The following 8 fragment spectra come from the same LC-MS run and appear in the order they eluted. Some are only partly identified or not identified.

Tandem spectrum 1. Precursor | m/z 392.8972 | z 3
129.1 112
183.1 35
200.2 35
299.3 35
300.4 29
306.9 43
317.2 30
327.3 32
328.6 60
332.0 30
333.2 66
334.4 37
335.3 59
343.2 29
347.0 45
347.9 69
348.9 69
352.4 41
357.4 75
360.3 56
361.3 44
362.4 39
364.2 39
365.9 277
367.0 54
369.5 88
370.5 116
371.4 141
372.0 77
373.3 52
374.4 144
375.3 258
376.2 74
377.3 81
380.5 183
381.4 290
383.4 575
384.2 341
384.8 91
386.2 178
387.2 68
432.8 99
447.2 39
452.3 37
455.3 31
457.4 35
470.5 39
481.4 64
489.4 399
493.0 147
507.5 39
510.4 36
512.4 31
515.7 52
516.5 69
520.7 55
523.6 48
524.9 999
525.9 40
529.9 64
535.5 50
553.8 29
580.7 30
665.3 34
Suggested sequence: KAIAKAM[Oxidation]VNSK, 0.90
Fragment annotation:
129.1 112 y1-H2O+
183.1 35 unassigned
200.2 35 b2+
299.3 35 unassigned
300.4 29 unassigned
306.9 43 unassigned
317.2 30 unassigned
327.3 32 unassigned
328.6 60 unassigned
332.0 30 unassigned
333.2 66 unassigned
334.4 37 unassigned
335.3 59 unassigned
343.2 29 unassigned
347.0 45 unassigned
347.9 69 unassigned
348.9 69 unassigned
352.4 41 unassigned
357.4 75 unassigned
360.3 56 unassigned
361.3 44 unassigned
362.4 39 unassigned
364.2 39 unassigned
365.9 277 b7++
367.0 54 unassigned
369.5 88 unassigned
370.5 116 unassigned
371.4 141 unassigned
372.0 77 unassigned
373.3 52 unassigned
374.4 144 unassigned
375.3 258 unassigned
376.2 74 unassigned
377.3 81 unassigned
380.5 183 unassigned
381.4 290 unassigned
383.4 575 unassigned
384.2 341 unassigned
384.8 91 unassigned
386.2 178 unassigned
387.2 68 unassigned
432.8 99 y8++
447.2 39 y4+
452.3 37 unassigned
455.3 31 unassigned
457.4 35 unassigned
470.5 39 unassigned
481.4 64 unassigned
489.4 399 y9++
493.0 147 unassigned
507.5 39 unassigned
510.4 36 unassigned
512.4 31 b5+
515.7 52 unassigned
516.5 69 unassigned
520.7 55 unassigned
523.6 48 unassigned
524.9 999 y10++
525.9 40 unassigned
529.9 64 unassigned
535.5 50 unassigned
553.8 29 unassigned
580.7 30 unassigned
665.3 34 y6+

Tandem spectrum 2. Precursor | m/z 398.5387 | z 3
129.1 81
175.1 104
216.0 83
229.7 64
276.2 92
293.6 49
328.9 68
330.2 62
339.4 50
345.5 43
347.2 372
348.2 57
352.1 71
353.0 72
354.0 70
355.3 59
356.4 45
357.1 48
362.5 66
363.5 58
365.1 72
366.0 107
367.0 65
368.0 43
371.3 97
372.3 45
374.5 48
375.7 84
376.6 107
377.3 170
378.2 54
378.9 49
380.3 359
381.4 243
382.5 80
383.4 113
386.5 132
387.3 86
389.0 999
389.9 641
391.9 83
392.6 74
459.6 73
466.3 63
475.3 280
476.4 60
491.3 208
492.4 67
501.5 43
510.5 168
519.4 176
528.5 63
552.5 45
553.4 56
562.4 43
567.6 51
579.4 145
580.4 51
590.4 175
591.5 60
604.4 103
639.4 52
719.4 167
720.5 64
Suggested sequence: RYGNVEKGDR, 0.95
Fragment annotation:
129.1 81 a1+
175.1 104 y1+
216.0 83 unassigned
229.7 64 unassigned
276.2 92 unassigned
293.6 49 unassigned
328.9 68 unassigned
330.2 62 y3-NH3+
339.4 50 unassigned
345.5 43 unassigned
347.2 372 y3+
348.2 57 unassigned
352.1 71 unassigned
353.0 72 unassigned
354.0 70 unassigned
355.3 59 unassigned
356.4 45 unassigned
357.1 48 unassigned
362.5 66 unassigned
363.5 58 unassigned
365.1 72 unassigned
366.0 107 unassigned
367.0 65 unassigned
368.0 43 unassigned
371.3 97 unassigned
372.3 45 unassigned
374.5 48 unassigned
375.7 84 unassigned
376.6 107 unassigned
377.3 170 b3+
378.2 54 b3+ isotope
378.9 49 unassigned
380.3 359 unassigned
381.4 243 unassigned
382.5 80 unassigned
383.4 113 unassigned
386.5 132 unassigned
387.3 86 unassigned
389.0 999 unassigned
389.9 641 unassigned
391.9 83 unassigned
392.6 74 unassigned
459.6 73 unassigned
466.3 63 unassigned
475.3 280 y4+
476.4 60 y4+ isotope
491.3 208 b4+
492.4 67 b4+ isotope
501.5 43 unassigned
510.5 168 b9++ or y9-H2O++
519.4 176 y9++
528.5 63 unassigned
552.5 45 unassigned
553.4 56 unassigned
562.4 43 unassigned
567.6 51 unassigned
579.4 145 unassigned
580.4 51 unassigned
590.4 175 b5+
591.5 60 b5+ isotope
604.4 103 y5+
639.4 52 unassigned
719.4 167 b6+
720.5 64 b6+ isotope

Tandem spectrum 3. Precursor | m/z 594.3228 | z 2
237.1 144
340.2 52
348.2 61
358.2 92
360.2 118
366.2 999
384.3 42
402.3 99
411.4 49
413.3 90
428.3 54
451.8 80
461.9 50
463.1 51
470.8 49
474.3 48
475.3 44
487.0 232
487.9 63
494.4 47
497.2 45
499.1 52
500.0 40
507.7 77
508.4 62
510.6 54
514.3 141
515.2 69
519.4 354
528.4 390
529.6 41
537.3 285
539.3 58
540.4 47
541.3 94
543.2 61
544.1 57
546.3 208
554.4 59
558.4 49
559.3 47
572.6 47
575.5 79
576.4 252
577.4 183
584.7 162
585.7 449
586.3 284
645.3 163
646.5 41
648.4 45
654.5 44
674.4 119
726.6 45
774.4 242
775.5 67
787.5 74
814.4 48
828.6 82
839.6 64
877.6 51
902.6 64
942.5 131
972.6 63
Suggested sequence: TLAKEVADQGR, 0.99
Fragment annotation:
237.1 144 unassigned
340.2 52 unassigned
348.2 61 unassigned
358.2 92 unassigned
360.2 118 y3+
366.2 999 unassigned
384.3 42 unassigned
402.3 99 unassigned
411.4 49 unassigned
413.3 90 unassigned
428.3 54 unassigned
451.8 80 y8++
461.9 50 unassigned
463.1 51 unassigned
470.8 49 unassigned
474.3 48 unassigned
475.3 44 y4+
487.0 232 unassigned
487.9 63 unassigned
494.4 47 unassigned
497.2 45 unassigned
499.1 52 unassigned
500.0 40 unassigned
507.7 77 unassigned
508.4 62 unassigned
510.6 54 unassigned
514.3 141 unassigned
515.2 69 unassigned
519.4 354 unassigned
528.4 390 unassigned
529.6 41 unassigned
537.3 285 unassigned
539.3 58 unassigned
540.4 47 unassigned
541.3 94 unassigned
543.2 61 unassigned
544.1 57 unassigned
546.3 208 y5+
554.4 59 unassigned
558.4 49 unassigned
559.3 47 unassigned
572.6 47 unassigned
575.5 79 unassigned
576.4 252 unassigned
577.4 183 unassigned
584.7 162 unassigned
585.7 449 prec-H2O++
586.3 284 unassigned
645.3 163 y6+
646.5 41 y6+ isotope
648.4 45 unassigned
654.5 44 unassigned
674.4 119 unassigned
726.6 45 unassigned
774.4 242 y7+
775.5 67 y7+ isotope
787.5 74 unassigned
814.4 48 unassigned
828.6 82 b8+
839.6 64 unassigned
877.6 51 unassigned
902.6 64 y8+
942.5 131 unassigned
972.6 63 unassigned

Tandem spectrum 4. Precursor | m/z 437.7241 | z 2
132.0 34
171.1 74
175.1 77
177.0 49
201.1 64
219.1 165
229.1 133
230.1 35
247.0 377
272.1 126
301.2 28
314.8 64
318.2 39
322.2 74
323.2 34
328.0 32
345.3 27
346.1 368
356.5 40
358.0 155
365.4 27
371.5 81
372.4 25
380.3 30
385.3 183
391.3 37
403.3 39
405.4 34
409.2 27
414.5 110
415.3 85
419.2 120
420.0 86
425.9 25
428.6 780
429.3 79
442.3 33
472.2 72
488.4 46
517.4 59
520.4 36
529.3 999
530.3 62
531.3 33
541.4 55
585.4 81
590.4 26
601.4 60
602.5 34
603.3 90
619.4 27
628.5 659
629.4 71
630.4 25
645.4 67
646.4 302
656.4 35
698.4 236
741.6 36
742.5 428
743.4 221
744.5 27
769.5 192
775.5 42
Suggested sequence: DMVSGLPR, 0.98
Fragment annotation:
132.0 34 unassigned
171.1 74 unassigned
175.1 77 y1+
177.0 49 unassigned
201.1 64 unassigned
219.1 165 a2+
229.1 133 b2-H2O+
230.1 35 unassigned
247.0 377 b2+
272.1 126 y2+
301.2 28 unassigned
314.8 64 unassigned
318.2 39 a3+
322.2 74 unassigned
323.2 34 unassigned
328.0 32 unassigned
345.3 27 unassigned
346.1 368 b3+
356.5 40 unassigned
358.0 155 unassigned
365.4 27 unassigned
371.5 81 unassigned
372.4 25 unassigned
380.3 30 unassigned
385.3 183 y3+
391.3 37 unassigned
403.3 39 unassigned
405.4 34 unassigned
409.2 27 unassigned
414.5 110 unassigned
415.3 85 unassigned
419.2 120 unassigned
420.0 86 unassigned
425.9 25 unassigned
428.6 780 prec-H2O++
429.3 79 unassigned
442.3 33 y4+
472.2 72 b5-H2O+
488.4 46 unassigned
517.4 59 unassigned
520.4 36 unassigned
529.3 999 y5+
530.3 62 y5+ isotope
531.3 33 unassigned
541.4 55 unassigned
585.4 81 unassigned
590.4 26 unassigned
601.4 60 unassigned
602.5 34 unassigned
603.3 90 b6+
619.4 27 unassigned
628.5 659 y6+
629.4 71 y6+ isotope
630.4 25 unassigned
645.4 67 unassigned
646.4 302 unassigned
656.4 35 unassigned
698.4 236 unassigned
741.6 36 unassigned
742.5 428 unassigned
743.4 221 unassigned
744.5 27 unassigned
769.5 192 unassigned
775.5 42 unassigned

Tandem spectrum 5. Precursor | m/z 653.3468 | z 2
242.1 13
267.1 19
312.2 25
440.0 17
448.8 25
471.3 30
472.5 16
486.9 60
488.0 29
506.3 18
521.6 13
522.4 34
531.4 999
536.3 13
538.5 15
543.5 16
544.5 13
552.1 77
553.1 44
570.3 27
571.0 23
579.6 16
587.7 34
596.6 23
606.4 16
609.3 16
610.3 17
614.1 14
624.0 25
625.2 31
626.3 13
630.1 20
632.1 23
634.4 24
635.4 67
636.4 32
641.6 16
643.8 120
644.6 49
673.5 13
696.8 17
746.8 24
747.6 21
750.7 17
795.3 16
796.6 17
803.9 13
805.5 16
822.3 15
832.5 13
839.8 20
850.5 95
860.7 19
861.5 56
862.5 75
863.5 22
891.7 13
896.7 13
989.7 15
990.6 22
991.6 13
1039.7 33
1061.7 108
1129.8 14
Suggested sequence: unidentified

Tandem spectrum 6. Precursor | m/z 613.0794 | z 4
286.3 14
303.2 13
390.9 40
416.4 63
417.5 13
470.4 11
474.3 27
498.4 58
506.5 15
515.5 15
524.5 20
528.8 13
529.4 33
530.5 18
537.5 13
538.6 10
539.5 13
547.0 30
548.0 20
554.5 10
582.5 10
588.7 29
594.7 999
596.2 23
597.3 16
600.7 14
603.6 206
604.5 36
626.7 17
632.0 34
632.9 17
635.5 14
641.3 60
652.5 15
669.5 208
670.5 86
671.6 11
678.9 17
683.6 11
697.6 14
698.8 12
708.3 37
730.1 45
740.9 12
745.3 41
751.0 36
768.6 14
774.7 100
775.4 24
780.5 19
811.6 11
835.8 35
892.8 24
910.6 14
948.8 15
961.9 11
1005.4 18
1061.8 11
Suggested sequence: KAQLIDVREPNEFEGGHILGAR, 0.98
Fragment annotation:
286.3 14 unassigned
303.2 13 unassigned
390.9 40 y8++
416.4 63 y4+
417.5 13 y4+ isotope
470.4 11 unassigned
474.3 27 unassigned
498.4 58 unassigned
506.5 15 unassigned
515.5 15 unassigned
524.5 20 unassigned
528.8 13 unassigned
529.4 33 y5+
530.5 18 unassigned
537.5 13 unassigned
538.6 10 unassigned
539.5 13 unassigned
547.0 30 unassigned
548.0 20 unassigned
554.5 10 unassigned
582.5 10 unassigned
588.7 29 unassigned
594.7 999 y16+++
596.2 23 unassigned
597.3 16 unassigned
600.7 14 unassigned
603.6 206 unassigned
604.5 36 unassigned
626.7 17 unassigned
632.0 34 unassigned
632.9 17 unassigned
635.5 14 unassigned
641.3 60 unassigned
652.5 15 unassigned
669.5 208 b6+
670.5 86 b6+ isotope
671.6 11 unassigned
678.9 17 unassigned
683.6 11 unassigned
697.6 14 unassigned
698.8 12 unassigned
708.3 37 y19+++
730.1 45 unassigned
740.9 12 unassigned
745.3 41 unassigned
751.0 36 y20+++
768.6 14 unassigned
774.7 100 y21+++
775.4 24 unassigned
780.5 19 unassigned
811.6 11 unassigned
835.8 35 b14++
892.8 24 b16++
910.6 14 unassigned
948.8 15 unassigned
961.9 11 unassigned
1005.4 18 unassigned
1061.8 11 unassigned

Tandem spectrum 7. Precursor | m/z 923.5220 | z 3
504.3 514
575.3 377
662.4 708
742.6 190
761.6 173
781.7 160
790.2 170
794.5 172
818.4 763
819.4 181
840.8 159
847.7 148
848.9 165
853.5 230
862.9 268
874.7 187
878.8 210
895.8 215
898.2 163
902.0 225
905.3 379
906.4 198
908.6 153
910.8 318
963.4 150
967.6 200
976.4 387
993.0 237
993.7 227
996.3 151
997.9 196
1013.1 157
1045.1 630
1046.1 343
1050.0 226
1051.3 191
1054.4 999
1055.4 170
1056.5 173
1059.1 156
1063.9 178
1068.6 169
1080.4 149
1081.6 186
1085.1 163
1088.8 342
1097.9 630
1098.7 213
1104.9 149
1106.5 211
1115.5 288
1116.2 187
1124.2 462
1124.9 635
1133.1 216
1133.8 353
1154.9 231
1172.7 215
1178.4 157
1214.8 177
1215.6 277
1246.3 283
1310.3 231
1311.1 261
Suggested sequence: LALMKATQITLNNALQLIGVSAPEKM, 0.90
Fragment annotation:
504.3 514 y4+
575.3 377 y5+
662.4 708 y6+
742.6 190 b14++
761.6 173 y7+
781.7 160 unassigned
790.2 170 unassigned
794.5 172 unassigned
818.4 763 y8+
819.4 181 y8+ isotope
840.8 159 unassigned
847.7 148 unassigned
848.9 165 unassigned
853.5 230 unassigned
862.9 268 unassigned
874.7 187 unassigned
878.8 210 unassigned
895.8 215 unassigned
898.2 163 unassigned
902.0 225 unassigned
905.3 379 unassigned
906.4 198 unassigned
908.6 153 unassigned
910.8 318 unassigned
963.4 150 unassigned
967.6 200 unassigned
976.4 387 b18++
993.0 237 unassigned
993.7 227 unassigned
996.3 151 unassigned
997.9 196 unassigned
1013.1 157 unassigned
1045.1 630 b20-H2O++
1046.1 343 unassigned
1050.0 226 unassigned
1051.3 191 unassigned
1054.4 999 b20++
1055.4 170 unassigned
1056.5 173 unassigned
1059.1 156 unassigned
1063.9 178 unassigned
1068.6 169 unassigned
1080.4 149 unassigned
1081.6 186 unassigned
1085.1 163 unassigned
1088.8 342 b21-H2O++
1097.9 630 b21++
1098.7 213 unassigned
1104.9 149 unassigned
1106.5 211 y21++
1115.5 288 unassigned
1116.2 187 unassigned
1124.2 462 b22-H2O++
1124.9 635 unassigned
1133.1 216 b22++
1133.8 353 unassigned
1154.9 231 unassigned
1172.7 215 y11+
1178.4 157 unassigned
1214.8 177 unassigned
1215.6 277 unassigned
1246.3 283 b24++
1310.3 231 b25++
1311.1 261 unassigned

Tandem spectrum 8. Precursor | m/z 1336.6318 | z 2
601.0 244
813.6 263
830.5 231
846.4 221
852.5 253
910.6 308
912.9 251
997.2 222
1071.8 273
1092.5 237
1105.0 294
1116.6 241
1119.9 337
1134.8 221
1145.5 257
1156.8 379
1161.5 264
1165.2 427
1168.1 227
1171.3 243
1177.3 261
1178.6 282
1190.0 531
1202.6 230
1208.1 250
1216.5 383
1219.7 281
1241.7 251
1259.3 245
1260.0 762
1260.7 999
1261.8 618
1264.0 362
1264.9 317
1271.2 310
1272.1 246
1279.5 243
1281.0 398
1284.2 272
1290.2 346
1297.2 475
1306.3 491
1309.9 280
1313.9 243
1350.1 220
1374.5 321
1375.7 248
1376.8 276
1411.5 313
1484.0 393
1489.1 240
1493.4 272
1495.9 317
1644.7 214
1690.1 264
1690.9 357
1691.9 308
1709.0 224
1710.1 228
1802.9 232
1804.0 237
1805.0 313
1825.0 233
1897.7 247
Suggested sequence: no reliable match

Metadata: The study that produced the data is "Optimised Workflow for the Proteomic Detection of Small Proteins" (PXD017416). The sample was obtained from Bacillus subtilis subsp. subtilis str. 168. Recorded for this sample: strain: 168 trp+; material: cells (intracellular proteins); extract: Arg-C digest; method: LTQ Orbitrap Elite, CID. Fragment ions were generated by CID. Low-resolution MS/MS; allow 0.5 m/z on fragment masses.